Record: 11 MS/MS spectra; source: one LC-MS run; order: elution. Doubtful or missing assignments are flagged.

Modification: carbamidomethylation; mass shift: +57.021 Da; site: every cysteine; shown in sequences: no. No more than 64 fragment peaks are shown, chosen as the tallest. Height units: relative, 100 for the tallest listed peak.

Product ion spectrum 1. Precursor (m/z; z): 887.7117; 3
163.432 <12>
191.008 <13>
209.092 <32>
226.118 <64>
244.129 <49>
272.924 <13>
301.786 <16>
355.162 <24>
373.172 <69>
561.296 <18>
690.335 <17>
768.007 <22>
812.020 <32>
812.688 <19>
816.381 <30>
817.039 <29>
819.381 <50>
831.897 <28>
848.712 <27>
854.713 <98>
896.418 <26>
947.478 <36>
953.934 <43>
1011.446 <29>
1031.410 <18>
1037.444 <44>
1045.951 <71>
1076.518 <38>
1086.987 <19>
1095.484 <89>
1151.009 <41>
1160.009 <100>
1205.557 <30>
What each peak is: nothing assigned
Putative IDs: no peptide assigned
Observed mass: 2660.113 Da

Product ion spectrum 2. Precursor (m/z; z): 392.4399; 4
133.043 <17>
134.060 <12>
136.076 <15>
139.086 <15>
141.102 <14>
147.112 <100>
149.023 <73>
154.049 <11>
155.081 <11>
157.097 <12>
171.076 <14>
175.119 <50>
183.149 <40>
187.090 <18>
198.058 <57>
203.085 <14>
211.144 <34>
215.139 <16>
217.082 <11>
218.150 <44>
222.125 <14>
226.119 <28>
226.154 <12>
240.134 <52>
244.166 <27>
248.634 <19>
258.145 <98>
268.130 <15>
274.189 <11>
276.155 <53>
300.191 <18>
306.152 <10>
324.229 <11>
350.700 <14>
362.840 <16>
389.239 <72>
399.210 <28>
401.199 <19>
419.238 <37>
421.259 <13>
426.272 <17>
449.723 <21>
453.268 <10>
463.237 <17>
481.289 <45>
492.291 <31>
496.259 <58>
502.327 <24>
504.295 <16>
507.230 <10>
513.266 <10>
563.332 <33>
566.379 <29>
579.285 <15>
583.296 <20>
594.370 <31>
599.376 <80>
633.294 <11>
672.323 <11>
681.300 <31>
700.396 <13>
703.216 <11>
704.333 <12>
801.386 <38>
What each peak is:
| m/z | ion |
|---|---|
| 147.11 | y1 +K |
| 276.16 | y2 +E |
| 389.24 | y3 +L |
| 502.33 | y4 +L |
| 599.38 | y5 +P |
| 300.19 | y5²⁺ |
| 258.15 | y2-H2O |
| 324.23 | internal-PLL |
| 453.27 | internal-PLLE |
| 133.04 | imm(C(cam)) |
Putative IDs:
- M[+15.9949]KECCDKPLLEK: strong
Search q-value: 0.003
From protein: Albumin (ALB, A0A6J2DJK1)
Observed mass: 1565.730 Da
Probable co-eluting peptide: RPGIGLSPSHR, 3+, precursor 392.89. Ions: y1 175.12, y3 399.21, b5 481.29, y4 496.26, y5 583.30, b6 594.37

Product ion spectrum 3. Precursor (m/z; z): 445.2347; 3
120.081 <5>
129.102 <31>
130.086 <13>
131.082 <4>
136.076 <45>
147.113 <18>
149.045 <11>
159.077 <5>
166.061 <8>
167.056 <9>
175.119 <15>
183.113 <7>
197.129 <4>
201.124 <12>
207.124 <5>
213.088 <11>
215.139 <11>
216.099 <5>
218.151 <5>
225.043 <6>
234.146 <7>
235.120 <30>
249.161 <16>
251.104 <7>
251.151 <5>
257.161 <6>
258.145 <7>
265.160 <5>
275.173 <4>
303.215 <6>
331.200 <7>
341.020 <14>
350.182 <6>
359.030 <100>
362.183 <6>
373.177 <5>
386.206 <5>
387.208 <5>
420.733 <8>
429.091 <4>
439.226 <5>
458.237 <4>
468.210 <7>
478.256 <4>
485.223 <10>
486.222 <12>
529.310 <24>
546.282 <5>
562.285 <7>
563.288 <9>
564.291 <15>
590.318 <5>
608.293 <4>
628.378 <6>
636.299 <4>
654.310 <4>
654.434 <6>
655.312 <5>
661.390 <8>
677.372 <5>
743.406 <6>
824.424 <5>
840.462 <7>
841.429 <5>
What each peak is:
| m/z | ion |
|---|---|
| 147.11 | y1 +K |
| 234.15 | y2 +S |
| 841.43 | y7 |
| 546.28 | y9²⁺ +HL |
| 608.29 | b5 |
| 129.10 | y1-H2O |
| 130.09 | y1-NH3 |
| 362.18 | b3-H2O |
| 485.22 | b8-H2O²⁺ |
| 215.14 | a2 |
| 439.23 | precursor-H2O³⁺ |
Putative IDs:
- ELHLDHNQISK: strong
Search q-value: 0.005
From protein: Fibromodulin (FMOD, A0A6J2EGX0)
Observed mass: 1332.682 Da

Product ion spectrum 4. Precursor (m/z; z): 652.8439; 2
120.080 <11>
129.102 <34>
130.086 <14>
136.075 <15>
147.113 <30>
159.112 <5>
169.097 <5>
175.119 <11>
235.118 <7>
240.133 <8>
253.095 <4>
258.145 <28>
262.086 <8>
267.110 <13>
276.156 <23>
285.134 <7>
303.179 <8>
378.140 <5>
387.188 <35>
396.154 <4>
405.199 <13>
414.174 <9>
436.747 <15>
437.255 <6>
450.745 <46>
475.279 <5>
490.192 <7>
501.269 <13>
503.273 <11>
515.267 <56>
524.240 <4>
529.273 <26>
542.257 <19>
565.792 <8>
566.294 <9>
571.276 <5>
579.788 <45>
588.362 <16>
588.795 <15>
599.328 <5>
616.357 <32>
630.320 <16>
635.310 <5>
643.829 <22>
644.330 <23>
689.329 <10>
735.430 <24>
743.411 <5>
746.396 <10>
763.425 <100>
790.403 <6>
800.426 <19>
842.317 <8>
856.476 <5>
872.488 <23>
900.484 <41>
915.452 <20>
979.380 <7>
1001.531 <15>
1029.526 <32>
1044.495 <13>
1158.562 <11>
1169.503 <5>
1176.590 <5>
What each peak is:
| m/z | ion |
|---|---|
| 147.11 | y1 +K |
| 276.16 | y2 +E |
| 405.20 | y3 +E |
| 542.26 | y4 +H |
| 689.33 | y5 +F |
| 503.27 | b4 |
| 616.36 | b5 +I |
| 763.43 | b6 +F |
| 900.48 | b7 +H |
| 450.75 | b7²⁺ |
| 1029.53 | b8 +E |
| 515.27 | b8²⁺ |
| 1158.56 | b9 +E |
| 579.79 | b9²⁺ |
| 129.10 | y1-H2O |
| 130.09 | y1-NH3 |
| 258.15 | y2-H2O |
| 387.19 | y3-H2O |
| 599.33 | b5-NH3 |
| 746.40 | b6-NH3 |
| 571.28 | b9-NH3²⁺ |
| 475.28 | a4 |
| 588.36 | a5 |
| 735.43 | a6 |
| 872.49 | a7 |
| 1001.53 | a8 |
| 644.33 | precursor-NH3²⁺ |
| 267.11 | internal-HE |
| 285.13 | internal-FH |
| 378.14 | internal-HEE-H2O |
| 396.15 | internal-HEE |
| 120.08 | imm(F) |
Putative IDs:
- RAQFIFHEEK: very strong
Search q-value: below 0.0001
From protein: Complement C3 (C3, A0A6J2C6Z1)
Observed mass: 1303.673 Da
Probable co-eluting peptide: M[+15.9949]NEDGLTPEQR, 2+, precursor 653.29. Ions: y1 175.12, b2 262.09, y2 303.18, y4 529.27, y5 630.32, y7 800.43, y8 915.45, y9 1044.50

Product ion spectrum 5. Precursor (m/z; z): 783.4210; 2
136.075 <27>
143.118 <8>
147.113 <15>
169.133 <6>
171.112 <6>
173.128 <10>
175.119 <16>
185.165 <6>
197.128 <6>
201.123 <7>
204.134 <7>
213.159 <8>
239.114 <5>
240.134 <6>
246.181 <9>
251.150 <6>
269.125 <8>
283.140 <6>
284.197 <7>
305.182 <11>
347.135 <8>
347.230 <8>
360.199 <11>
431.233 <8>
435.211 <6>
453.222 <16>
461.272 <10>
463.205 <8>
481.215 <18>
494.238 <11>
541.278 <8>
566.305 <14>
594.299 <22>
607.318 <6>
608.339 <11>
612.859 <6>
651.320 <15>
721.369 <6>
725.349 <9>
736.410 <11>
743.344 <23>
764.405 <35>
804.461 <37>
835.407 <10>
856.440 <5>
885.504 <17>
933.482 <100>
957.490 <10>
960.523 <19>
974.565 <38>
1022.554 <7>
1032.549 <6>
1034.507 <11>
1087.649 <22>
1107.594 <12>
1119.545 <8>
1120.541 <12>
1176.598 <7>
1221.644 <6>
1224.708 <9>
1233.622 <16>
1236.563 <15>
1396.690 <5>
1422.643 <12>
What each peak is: nothing assigned
Putative IDs: unassigned
Observed mass: 1564.827 Da

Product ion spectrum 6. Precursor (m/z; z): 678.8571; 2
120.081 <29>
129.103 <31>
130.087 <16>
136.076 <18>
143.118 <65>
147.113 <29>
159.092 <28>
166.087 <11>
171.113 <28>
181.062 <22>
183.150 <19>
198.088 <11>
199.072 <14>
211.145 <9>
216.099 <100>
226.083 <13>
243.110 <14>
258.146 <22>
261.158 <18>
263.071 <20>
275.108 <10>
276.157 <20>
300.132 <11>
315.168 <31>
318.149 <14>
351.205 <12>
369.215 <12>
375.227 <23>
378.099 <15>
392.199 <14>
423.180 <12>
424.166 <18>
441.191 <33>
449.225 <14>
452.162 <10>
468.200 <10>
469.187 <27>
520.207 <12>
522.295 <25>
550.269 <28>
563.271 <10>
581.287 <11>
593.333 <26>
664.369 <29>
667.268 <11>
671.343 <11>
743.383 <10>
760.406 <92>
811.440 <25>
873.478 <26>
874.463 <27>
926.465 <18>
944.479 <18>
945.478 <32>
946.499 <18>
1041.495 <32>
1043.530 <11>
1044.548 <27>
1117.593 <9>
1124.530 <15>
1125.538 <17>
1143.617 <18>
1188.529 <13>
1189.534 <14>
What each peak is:
| m/z | ion |
|---|---|
| 147.11 | y1 +K |
| 216.10 | b2 +SQ |
| 315.17 | b3 +V |
| 129.10 | y1-H2O |
| 130.09 | y1-NH3 |
| 198.09 | b2-H2O |
| 199.07 | b2-NH3 |
| 120.08 | imm(F) |
| 136.08 | imm(Y) |
Putative IDs:
- SQVVAGMNYFIK: weak
Observed mass: 1355.700 Da
Probable co-eluting peptide: QNGWLPISAMNK, 2+, precursor 679.85. Ions: b2 243.11, y2 261.16, b3 300.13, y3 392.20, y5 550.27, y7 760.41

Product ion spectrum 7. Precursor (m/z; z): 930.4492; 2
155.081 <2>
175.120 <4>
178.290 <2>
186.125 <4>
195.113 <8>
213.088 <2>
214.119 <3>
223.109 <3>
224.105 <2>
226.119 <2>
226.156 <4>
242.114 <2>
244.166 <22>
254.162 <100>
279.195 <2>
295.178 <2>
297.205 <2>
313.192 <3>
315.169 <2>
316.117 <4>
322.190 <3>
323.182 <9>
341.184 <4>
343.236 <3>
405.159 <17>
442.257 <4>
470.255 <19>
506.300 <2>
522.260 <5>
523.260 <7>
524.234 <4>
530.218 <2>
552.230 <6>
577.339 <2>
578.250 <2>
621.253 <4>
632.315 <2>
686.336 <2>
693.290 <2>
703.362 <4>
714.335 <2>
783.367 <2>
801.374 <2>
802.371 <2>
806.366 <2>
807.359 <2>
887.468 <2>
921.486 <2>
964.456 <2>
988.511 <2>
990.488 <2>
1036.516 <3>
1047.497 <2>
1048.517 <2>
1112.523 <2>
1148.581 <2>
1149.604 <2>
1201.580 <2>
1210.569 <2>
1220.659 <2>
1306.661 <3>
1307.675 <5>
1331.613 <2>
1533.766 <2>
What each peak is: nothing assigned
Putative IDs: no confident match
Observed mass: 1858.884 Da

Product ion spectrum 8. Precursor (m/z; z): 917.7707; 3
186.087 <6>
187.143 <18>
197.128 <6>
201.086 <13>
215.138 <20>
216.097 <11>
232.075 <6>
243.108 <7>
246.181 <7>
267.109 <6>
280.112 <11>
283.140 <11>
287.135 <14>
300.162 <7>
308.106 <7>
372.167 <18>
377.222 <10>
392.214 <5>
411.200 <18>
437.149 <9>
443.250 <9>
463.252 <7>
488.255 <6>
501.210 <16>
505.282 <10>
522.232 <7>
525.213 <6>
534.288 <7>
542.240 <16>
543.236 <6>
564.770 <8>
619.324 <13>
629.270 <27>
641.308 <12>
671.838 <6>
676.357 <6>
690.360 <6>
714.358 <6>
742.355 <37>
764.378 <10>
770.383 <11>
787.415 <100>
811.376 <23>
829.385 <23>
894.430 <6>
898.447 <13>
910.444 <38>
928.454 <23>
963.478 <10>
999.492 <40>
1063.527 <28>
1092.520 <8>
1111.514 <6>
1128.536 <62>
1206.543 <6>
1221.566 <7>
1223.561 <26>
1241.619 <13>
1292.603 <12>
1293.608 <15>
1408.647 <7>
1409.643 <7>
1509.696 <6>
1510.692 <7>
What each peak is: nothing assigned
Putative IDs: unassigned
Observed mass: 2750.290 Da
Several fragments fit a peptide of similar m/z: AYHEQLSVAEITNACFEPANQMVK, 3+, precursor 917.44. Ions: y2 246.18, b3 372.17, y3 377.22, b4 501.21, y4 505.28, y5 619.32, b5 629.27, y6 690.36, b6 742.36, y7 787.42, b7 829.39, b8 928.45, b9 999.49, y9 1063.53, b10 1128.54, y10 1223.56, b11 1241.62

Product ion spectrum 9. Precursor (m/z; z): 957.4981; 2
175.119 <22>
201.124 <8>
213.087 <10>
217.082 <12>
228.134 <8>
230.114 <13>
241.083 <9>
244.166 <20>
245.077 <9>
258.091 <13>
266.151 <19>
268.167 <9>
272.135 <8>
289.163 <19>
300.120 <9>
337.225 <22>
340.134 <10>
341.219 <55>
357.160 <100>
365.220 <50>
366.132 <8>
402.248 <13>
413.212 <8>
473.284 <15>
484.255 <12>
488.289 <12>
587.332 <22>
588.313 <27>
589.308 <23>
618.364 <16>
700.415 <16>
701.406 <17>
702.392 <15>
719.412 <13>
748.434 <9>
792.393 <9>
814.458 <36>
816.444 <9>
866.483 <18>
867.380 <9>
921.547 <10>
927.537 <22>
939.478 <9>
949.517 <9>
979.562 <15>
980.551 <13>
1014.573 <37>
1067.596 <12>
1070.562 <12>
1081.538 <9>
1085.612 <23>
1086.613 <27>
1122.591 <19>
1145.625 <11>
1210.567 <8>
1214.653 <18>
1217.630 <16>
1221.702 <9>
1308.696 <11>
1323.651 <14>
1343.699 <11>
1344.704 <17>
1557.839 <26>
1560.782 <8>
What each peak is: nothing assigned
Putative IDs: no confident match
Observed mass: 1912.982 Da

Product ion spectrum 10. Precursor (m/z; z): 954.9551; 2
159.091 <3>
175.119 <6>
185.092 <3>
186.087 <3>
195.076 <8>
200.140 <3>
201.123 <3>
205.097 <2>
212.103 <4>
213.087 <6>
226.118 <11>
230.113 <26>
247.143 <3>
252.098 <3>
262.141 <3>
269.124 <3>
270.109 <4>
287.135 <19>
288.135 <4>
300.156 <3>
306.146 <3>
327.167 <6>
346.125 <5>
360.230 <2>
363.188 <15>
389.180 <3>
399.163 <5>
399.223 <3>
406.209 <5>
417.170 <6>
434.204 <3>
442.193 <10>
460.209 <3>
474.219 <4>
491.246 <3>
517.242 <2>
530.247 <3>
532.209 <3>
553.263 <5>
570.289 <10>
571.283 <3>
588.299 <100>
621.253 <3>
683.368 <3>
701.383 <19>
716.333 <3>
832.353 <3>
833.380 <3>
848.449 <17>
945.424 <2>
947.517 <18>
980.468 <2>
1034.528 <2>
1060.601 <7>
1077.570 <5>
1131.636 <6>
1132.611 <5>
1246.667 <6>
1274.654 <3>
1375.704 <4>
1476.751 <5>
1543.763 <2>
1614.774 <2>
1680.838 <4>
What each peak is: nothing assigned
Putative IDs: not identified
Observed mass: 1907.896 Da
Several fragments fit a peptide of similar m/z: TQGFTEDAIVFLPQTDK, 2+, precursor 955.48. Ions: b2 230.11, y2 262.14, b3 287.14, y3 363.19, b4 434.20, y4 491.25, y5 588.30, y6 701.38, y7 848.45, y8 947.52, y9 1060.60, y10 1131.64, y11 1246.67, y12 1375.70, y13 1476.75, y15 1680.84

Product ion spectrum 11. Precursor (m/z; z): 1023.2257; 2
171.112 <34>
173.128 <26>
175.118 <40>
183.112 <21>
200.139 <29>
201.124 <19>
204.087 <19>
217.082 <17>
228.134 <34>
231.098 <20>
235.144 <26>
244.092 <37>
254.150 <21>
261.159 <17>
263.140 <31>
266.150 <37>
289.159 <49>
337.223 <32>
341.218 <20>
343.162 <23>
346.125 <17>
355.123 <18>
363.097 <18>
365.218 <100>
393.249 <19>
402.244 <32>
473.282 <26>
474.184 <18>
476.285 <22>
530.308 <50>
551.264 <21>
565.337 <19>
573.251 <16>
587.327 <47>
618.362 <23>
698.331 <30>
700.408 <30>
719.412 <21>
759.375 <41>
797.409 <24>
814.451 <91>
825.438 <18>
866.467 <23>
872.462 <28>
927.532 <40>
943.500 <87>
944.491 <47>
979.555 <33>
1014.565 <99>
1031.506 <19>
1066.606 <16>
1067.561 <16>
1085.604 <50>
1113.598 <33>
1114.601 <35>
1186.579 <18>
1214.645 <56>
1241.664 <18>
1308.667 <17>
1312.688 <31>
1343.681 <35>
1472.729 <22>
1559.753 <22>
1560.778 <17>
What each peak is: nothing assigned
Putative IDs: unknown
Observed mass: 2044.437 Da

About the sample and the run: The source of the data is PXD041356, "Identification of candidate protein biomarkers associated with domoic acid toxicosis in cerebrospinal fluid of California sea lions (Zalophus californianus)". The sample comes from Zalophus californianus. Sample conditions: material: cerebrospinal fluid; setting: stranded animals in rehabilitation, collected post-mortem. The protease used was trypsin. Acquisition instrument: Orbitrap Fusion Lumos.